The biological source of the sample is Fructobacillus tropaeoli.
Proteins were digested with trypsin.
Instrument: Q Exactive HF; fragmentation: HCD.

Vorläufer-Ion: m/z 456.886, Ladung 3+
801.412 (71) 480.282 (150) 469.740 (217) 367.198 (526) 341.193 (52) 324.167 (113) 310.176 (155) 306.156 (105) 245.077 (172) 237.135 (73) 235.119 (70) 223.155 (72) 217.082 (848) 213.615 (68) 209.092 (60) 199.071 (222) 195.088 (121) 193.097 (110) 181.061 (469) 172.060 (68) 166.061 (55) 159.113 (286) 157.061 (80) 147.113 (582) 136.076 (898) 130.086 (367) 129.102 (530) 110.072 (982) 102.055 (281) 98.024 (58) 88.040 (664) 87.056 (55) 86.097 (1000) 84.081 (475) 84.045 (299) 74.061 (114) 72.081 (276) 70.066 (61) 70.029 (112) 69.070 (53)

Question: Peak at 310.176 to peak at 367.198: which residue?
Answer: The interval measures 57.022 and matches glycine (G), residue mass 57.021.

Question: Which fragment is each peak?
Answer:
- immonium V, 72.081
- y1++, 74.061
- immonium E-H2O, 84.045
- immonium K-NH3, 84.081
- immonium L/I, 86.097
- a1+, 88.040
- immonium E, 102.055
- immonium H, 110.072
- y1-H2O+, 129.102
- y1-NH3+, 130.086
- immonium Y, 136.076
- y1+, 147.113
- int(HG), 195.088
- a2+, 217.082
- int(VH), 237.135
- b2+, 245.077
- int(SVH-H2O), 306.156
- y2+, 310.176
- int(SVH), 324.167
- y3+, 367.198
- y8++, 469.740
- y4+, 480.282
- y7+, 801.412

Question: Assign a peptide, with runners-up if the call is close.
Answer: DESVHGTYIGYK - 99%

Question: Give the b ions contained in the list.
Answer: b2.

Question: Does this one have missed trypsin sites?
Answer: Count: 0.

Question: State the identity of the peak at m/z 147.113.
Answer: The ion y1+ accounts for m/z 147.113: the last residue (K), charge 1+.